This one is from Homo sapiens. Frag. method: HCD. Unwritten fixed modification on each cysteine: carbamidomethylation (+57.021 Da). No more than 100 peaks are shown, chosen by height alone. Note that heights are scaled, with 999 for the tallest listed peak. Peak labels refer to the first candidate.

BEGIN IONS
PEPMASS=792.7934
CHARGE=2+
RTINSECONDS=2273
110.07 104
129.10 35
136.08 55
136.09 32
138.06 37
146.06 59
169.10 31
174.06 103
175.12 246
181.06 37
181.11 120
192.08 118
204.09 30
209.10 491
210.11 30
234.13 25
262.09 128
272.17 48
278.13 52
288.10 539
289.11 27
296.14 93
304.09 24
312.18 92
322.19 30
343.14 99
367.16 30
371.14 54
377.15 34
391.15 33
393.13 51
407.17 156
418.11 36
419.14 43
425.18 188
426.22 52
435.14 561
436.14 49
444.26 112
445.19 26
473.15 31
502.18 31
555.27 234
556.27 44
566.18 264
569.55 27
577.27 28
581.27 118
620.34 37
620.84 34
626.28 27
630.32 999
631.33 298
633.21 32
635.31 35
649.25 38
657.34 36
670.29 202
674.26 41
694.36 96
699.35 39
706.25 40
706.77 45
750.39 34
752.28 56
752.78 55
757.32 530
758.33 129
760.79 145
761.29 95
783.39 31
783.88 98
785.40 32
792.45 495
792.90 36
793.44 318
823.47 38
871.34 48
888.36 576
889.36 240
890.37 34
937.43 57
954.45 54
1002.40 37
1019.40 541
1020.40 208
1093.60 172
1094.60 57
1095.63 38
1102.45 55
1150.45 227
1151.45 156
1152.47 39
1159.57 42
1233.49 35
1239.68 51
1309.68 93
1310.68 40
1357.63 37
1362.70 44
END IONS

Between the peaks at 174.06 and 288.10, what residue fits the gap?
Difference 114.04, in line with asparagine (N) (residue mass 114.04).

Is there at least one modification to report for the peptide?
Yes - acetylation on the N-terminus and oxidation on M3.

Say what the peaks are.
- y1 +R, 175.12
- y2 +H, 312.18
- y3 +N, 426.22
- y4 +E, 555.27
- y5 +D, 670.29
- y6 +S, 757.32
- y7 +M, 888.36
- y8 +M, 1019.40
- y9 +M, 1150.45
- y10++ +M(+15.99), 649.25
- b1 +(+42.01)-M, 174.06
- b2 +N, 288.10
- b3 +M(+15.99), 435.14
- b4 +M, 566.18
- y7-NH3, 871.34
- b3-CH4SO, 371.14
- b3-NH3, 418.11
- a1, 146.06
- precursor-CH4SO++, 760.79
- internal NM(+15.99), 262.09
- internal NM(+15.99)M, 393.13
- imm H, 110.07
- b2 13C, 289.11
- b3 13C, 436.14
- y4 13C, 556.27
- y6 13C, 758.33
- precursor-CH4SO++ 13C, 761.29
- y7 13C, 889.36
- y7 13C2, 890.37
- y8 13C, 1020.40
- y9 13C, 1151.45

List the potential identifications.
(+42.01)-MNM(+15.99)MMMSDENHR - 99%

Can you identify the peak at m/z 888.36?
m/z 888.36, ion y7, the last 7 residues (MSDENHR), charge 1+.

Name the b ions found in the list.
b1, b2, b3 and b4.

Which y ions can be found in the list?
y1, y2, y3, y4, y5, y6, y7, y8, y9 and y10.